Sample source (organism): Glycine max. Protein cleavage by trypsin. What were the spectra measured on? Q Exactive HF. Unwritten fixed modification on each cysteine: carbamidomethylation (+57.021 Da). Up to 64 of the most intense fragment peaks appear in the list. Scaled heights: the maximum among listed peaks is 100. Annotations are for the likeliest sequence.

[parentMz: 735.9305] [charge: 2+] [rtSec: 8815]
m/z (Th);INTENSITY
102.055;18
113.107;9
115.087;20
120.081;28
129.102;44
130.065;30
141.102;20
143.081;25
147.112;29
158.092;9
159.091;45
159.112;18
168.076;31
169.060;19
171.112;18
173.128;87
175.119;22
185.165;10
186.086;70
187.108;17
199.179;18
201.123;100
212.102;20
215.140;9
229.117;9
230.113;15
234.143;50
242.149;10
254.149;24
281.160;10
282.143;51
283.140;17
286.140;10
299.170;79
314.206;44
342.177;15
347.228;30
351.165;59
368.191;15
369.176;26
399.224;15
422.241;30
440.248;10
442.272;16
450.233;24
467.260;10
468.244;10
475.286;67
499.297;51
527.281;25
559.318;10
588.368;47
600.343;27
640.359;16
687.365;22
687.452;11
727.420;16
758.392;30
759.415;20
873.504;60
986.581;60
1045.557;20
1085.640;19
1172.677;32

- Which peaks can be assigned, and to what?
  147.112: y1 +K
234.143: y2 +S
347.228: y3 +L
475.286: y5 +GA
588.368: y6 +I
873.504: y9 +DAV
986.581: y10 +I
1085.640: y11 +V
1172.677: y12 +S
186.086: b2 +QG
299.170: b3 +L
129.102: y1-18
168.076: b2-18
169.060: b2-17
281.160: b3-18
282.143: b3-17
368.191: b4-18
369.176: b4-17
467.260: b5-18
468.244: b5-17
158.092: a2
727.420: prec-17^2
159.112: internal SV-28
171.112: internal GL
173.128: internal LS-28
187.108: internal SV
201.123: internal LS
229.117: internal ID
242.149: internal IGA
286.140: internal DAV
399.224: internal VIDA

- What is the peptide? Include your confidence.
  QGLSVIDAVIGALSK (0.99)

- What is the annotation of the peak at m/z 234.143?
  The ion at m/z 234.143 is y2, corresponding to the last 2 residues (SK), charge 1+.

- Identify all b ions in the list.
  b2 and b3.

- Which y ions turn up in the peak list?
  y1, y2, y3, y5, y6, y9, y10, y11 and y12.

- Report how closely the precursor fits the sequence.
  Using the theoretical m/z of 735.9299, one obtains an error of +0.7 ppm.